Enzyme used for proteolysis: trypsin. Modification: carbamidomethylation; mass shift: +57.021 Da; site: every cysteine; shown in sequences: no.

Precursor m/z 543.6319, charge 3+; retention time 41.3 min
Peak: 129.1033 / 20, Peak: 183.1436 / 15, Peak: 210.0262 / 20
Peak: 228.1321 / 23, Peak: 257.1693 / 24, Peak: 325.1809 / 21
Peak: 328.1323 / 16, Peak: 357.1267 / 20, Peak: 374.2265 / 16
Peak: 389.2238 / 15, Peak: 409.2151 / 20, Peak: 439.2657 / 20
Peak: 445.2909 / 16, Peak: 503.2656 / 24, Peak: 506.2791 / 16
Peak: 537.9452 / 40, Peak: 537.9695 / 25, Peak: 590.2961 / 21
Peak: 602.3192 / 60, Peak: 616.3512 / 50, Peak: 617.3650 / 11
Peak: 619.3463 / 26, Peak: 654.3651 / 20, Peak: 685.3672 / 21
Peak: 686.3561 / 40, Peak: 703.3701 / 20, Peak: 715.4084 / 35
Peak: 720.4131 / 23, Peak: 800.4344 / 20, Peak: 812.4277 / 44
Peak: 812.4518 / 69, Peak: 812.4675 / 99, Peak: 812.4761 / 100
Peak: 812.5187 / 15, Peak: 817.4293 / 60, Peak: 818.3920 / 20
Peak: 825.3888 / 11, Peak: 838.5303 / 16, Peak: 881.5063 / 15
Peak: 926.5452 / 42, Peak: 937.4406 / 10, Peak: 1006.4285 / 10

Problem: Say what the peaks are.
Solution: {"y5": 602.3192, "y6 +L": 715.4084, "y7 +P": 812.4675, "b3 +M[Oxidation]KL": 389.2238, "b4 +N": 503.2656, "b5 +I": 616.3512, "b6 +S": 703.3701, "b7 +N": 817.4293, "b7++": 409.2151, "y1-H2O": 129.1033, "b4-CH4SO": 439.2657, "b6-H2O": 685.3672, "b6-NH3": 686.3561, "prec-NH3+++": 537.9452}

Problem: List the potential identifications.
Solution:
  M[Oxidation]KLNISNPLNNVQK: 99%

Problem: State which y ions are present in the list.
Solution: y5, y6 and y7.

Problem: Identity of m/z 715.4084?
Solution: m/z: 715.4084 | Ion: y6 | Description: the last 6 residues (LNNVQK), charge 1+